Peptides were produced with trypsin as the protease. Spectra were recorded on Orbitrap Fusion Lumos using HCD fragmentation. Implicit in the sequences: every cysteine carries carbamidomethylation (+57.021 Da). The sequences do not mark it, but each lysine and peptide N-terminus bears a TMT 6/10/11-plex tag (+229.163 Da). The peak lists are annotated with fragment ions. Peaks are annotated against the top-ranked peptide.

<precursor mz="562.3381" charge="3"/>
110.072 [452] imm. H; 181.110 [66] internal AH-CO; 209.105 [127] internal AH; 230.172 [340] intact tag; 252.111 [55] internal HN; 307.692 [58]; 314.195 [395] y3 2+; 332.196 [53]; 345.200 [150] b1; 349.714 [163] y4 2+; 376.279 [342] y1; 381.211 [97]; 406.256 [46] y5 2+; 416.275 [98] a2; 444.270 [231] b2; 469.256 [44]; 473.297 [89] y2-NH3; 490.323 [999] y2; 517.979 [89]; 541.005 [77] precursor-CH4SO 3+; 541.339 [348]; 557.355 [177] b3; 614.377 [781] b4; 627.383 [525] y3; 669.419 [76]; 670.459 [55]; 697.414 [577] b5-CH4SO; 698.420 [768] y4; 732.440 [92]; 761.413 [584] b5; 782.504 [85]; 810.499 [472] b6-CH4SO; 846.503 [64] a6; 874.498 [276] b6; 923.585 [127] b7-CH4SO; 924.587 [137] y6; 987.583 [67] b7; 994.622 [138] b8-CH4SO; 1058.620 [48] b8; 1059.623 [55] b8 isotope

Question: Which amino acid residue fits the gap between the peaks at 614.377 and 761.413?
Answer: The distance between the peaks is 147.036, which fits the residue mass of methionine (M) with oxidation, 147.035.

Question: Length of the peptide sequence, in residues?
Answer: It contains 11 residues.

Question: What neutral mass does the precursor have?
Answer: Applying (m/z − 1.00728) × 3 yields 1683.992 Da.

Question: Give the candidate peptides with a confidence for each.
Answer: DVLGM[+15.9949]LIAHNK (confidence 0.99)

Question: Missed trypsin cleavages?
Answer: The peptide contains none.